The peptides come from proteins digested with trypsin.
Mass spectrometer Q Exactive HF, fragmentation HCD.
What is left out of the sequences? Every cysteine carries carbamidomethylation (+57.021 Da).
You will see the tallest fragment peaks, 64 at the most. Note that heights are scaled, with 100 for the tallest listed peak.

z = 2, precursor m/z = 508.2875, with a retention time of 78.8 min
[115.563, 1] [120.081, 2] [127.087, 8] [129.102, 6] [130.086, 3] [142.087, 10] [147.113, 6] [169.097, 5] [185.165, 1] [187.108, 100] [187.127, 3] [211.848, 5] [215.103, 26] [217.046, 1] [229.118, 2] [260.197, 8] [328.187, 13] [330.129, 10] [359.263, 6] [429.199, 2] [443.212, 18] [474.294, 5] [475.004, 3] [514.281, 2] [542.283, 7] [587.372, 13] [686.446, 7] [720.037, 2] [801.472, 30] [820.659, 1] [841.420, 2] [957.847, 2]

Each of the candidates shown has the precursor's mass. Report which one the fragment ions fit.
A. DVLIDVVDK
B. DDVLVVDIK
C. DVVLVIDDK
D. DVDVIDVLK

Which one? D, DVDVIDVLK.

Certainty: 0.99
Labelled peaks:
129.102	y1-H2O
130.086	y1-NH3
147.113	y1
187.108	a2
215.103	b2
229.118	internal-ID
260.197	y2
328.187	internal-DVI
330.129	b3
359.263	y3
429.199	b4
443.212	internal-DVID
474.294	y4
542.283	b5
587.372	y5
686.446	y6
801.472	y7